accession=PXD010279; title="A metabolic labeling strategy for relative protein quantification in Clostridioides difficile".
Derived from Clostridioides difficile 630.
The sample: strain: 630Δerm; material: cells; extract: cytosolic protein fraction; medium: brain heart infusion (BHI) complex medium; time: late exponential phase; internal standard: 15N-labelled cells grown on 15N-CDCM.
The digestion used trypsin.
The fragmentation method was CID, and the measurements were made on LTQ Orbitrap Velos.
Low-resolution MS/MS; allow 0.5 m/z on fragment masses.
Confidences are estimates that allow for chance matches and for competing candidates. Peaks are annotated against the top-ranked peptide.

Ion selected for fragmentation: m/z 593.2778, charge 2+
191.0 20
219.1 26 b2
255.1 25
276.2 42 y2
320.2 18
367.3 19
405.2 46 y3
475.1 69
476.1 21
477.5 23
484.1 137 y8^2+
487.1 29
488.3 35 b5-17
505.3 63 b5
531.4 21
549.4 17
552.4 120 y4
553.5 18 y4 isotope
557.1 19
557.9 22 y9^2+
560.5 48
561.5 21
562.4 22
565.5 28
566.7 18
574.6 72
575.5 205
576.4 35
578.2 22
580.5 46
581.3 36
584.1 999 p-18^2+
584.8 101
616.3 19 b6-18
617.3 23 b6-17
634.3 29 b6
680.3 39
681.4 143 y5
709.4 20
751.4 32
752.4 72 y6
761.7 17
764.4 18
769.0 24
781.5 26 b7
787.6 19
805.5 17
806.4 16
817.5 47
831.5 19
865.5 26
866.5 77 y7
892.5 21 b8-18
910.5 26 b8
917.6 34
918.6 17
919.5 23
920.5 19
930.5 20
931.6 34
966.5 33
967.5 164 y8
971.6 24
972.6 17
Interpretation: AFTNAQ(+0.98)FETR, 98%
Theoretical neutral mass: 1184.5462 Da | Precursor mass error: -4.3 ppm | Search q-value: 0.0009 | Precursor neutral mass: 1184.541 Da | Order not shown by the fragments: T9-R10